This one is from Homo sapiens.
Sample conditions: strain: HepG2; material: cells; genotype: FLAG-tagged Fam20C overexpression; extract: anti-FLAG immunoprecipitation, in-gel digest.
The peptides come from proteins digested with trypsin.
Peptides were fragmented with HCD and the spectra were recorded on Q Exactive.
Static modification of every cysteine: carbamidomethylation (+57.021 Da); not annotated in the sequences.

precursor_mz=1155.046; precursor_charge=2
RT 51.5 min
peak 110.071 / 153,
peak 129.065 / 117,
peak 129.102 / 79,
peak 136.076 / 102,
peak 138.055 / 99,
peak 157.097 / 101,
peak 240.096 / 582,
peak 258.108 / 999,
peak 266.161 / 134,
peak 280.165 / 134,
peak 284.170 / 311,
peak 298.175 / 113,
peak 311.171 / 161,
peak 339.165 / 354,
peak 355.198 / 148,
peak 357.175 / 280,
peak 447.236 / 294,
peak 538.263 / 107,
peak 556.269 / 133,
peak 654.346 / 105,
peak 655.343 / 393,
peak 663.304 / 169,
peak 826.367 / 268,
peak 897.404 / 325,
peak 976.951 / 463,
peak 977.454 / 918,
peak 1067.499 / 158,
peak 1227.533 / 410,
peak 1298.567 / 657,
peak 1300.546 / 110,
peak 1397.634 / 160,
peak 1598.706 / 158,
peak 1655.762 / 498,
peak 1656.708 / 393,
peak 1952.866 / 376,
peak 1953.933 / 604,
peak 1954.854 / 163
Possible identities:
1. EQVPSLGSNVACGLAYTDYHK [secure, 99%]
Modifications: only the fixed ones
Formula: C100H153N27O34S
Monoisotopic mass: 2308.0794 Da
Intensity explained: 78%
Bond coverage: 13 of 20
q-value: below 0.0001
Organism: Homo sapiens
Ions assigned: 110.071 = imm(H), 129.102 = y1-H2O, 136.076 = imm(Y), 240.096 = b2-H2O, 258.108 = b2, 266.161 = y2-H2O, 280.165 = internal-PSL-H2O, 284.170 = y2, 298.175 = internal-PSL, 339.165 = b3-H2O, 357.175 = b3, 447.236 = y3, 556.269 = internal-PSLGSN, 654.346 = b6, 663.304 = y5, 826.367 = y6, 897.404 = y7, 976.951 = y18++, 977.454 = y18++ iso1, 1067.499 = y9, 1227.533 = y10, 1298.567 = y11, 1397.634 = y12, 1598.706 = y14, 1655.762 = y15, 1952.866 = y18